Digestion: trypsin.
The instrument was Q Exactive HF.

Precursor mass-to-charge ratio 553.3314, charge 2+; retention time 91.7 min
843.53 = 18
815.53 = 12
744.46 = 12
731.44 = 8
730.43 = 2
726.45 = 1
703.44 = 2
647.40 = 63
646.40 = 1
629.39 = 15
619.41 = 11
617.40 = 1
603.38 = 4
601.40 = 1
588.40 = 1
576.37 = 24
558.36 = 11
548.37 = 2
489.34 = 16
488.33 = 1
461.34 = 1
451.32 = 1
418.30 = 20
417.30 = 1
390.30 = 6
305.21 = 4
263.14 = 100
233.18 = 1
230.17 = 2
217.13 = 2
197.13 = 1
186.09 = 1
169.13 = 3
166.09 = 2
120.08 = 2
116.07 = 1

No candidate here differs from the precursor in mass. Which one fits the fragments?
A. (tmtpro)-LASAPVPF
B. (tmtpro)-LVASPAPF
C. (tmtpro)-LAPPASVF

(tmtpro)-LASAPVPF, candidate A. How many b and y ions does each candidate match? 8 for A, 5 for B and 3 for C.

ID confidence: very strong
Peaks accounted for: 120.08 imm F | 166.09 y1 | 169.13 int PV-CO | 197.13 int PV | 263.14 y2 | 305.21 intact tag | 390.30 a1 | 418.30 b1 | 461.34 a2 | 489.34 b2 | 548.37 a3 | 558.36 b3-H2O | 576.37 b3 | 619.41 a4 | 629.39 b4-H2O | 647.40 b4 | 726.45 b5-H2O | 744.46 b5 | 815.53 a6 | 843.53 b6